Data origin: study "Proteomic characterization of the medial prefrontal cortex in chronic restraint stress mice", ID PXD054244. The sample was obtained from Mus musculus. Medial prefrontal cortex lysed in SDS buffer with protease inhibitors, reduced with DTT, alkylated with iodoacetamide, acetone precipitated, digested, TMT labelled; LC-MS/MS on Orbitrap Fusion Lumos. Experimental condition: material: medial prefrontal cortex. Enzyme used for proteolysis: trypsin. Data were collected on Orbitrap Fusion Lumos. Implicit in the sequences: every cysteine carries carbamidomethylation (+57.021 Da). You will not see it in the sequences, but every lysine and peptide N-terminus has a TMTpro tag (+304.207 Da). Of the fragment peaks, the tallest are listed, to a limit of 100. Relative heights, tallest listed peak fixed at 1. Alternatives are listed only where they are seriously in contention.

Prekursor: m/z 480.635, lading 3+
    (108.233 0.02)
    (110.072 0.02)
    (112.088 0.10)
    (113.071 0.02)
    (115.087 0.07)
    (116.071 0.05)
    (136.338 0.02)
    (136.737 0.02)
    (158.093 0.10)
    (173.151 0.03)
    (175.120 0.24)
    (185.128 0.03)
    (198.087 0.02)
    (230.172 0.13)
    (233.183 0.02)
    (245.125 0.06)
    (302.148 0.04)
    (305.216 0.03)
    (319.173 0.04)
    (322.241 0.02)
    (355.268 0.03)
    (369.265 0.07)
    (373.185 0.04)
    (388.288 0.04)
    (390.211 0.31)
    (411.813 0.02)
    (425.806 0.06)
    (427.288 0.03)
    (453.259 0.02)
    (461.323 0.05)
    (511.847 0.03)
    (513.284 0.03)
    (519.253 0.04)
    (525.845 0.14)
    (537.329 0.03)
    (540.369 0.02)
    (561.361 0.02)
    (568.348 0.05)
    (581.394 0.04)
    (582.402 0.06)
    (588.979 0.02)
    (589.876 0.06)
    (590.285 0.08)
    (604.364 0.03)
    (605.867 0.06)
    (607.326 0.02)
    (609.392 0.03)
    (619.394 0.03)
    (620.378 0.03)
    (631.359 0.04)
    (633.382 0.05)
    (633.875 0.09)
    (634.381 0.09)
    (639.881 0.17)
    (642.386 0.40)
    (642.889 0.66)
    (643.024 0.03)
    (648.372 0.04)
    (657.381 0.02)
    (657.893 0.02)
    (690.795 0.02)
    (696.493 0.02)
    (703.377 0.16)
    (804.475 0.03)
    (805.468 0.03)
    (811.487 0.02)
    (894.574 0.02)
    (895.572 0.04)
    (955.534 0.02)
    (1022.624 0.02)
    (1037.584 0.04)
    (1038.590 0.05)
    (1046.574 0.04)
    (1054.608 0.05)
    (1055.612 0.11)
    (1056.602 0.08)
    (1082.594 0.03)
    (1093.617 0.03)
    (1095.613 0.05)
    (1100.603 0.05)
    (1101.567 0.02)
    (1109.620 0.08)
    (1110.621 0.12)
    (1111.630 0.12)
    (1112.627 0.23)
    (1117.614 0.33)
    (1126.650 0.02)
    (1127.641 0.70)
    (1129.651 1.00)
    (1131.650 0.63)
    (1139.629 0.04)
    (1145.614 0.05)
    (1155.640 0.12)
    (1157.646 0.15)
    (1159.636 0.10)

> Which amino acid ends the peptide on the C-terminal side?
Arginine (R)

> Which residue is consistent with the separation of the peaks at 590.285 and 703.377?
Gap: 113.092 | Match: leucine or isoleucine (L/I) | Residue mass: 113.084

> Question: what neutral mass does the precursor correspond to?
Neutral mass: 1438.883 Da; formula: (m/z − 1.00728) × 3.

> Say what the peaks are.
112.088: Imm-R-17, 158.093: y(1)-17, 175.120: y(1), 245.125: y(2)-17, 302.148: y(3)-17, 305.216: whole tag, 319.173: y(3), 369.265: b(1)^2+, 373.185: y(4)-17, 390.211: y(4), 425.806: b(2)^2+, 461.323: b(3)^2+, 519.253: y(5), 525.845: b(4)^2+, 561.361: b(5)^2+, 589.876: b(6)^2+, 590.285: y(6), 633.382: b(7)^2+, 703.377: y(7)

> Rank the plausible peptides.
KIAEAGSR (prob. 99%)

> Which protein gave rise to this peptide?
Catenin alpha-1 (Ctnna1, P26231), residues 748 to 755 (other genes whose proteins hold it: 1).